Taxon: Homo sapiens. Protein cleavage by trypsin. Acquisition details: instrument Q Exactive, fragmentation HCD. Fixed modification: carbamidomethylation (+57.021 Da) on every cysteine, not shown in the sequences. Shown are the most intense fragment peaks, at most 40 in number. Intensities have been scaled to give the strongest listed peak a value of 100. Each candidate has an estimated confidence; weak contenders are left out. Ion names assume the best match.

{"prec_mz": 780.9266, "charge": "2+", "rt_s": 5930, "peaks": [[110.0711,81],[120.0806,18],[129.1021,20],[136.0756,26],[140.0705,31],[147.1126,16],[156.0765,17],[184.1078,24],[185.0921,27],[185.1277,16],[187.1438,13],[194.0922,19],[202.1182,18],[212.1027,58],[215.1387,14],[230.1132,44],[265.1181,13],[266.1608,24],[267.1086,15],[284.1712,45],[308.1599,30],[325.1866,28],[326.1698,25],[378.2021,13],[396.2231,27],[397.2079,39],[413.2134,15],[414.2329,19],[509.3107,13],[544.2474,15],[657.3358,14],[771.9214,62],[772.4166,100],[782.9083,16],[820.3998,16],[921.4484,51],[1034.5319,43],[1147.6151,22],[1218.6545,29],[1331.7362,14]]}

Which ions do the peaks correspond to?
147.1126 y1+ +K; 284.1712 y2+ +H; 413.2134 y3+ +E; 657.3358 y5+ +LM; 820.3998 y6+ +Y; 921.4484 y7+ +T; 1034.5319 y8+ +I; 1147.6151 y9+ +L; 1218.6545 y10+ +A; 1331.7362 y11+ +I; 230.1132 b2+ +QT; 414.2329 b4+ +IA; 129.1021 y1-H2O+; 266.1608 y2-H2O+; 212.1027 b2-H2O+; 325.1866 b3-H2O+; 326.1698 b3-NH3+; 396.2231 b4-H2O+; 397.2079 b4-NH3+; 509.3107 b5-H2O+; 202.1182 a2+; 771.9214 precursor-H2O++; 772.4166 precursor-NH3++; 185.1277 IA internal; 187.1438 TI-CO internal; 215.1387 TI internal; 265.1181 TY internal; 267.1086 EH internal; 378.2021 ITY internal; 110.0711 Imm-H; 136.0756 Imm-Y

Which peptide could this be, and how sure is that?
1. QTIALITYLMEHK (99%)

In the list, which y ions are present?
y1, y2, y3, y5, y6, y7, y8, y9, y10 and y11.

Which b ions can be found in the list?
b2 and b4.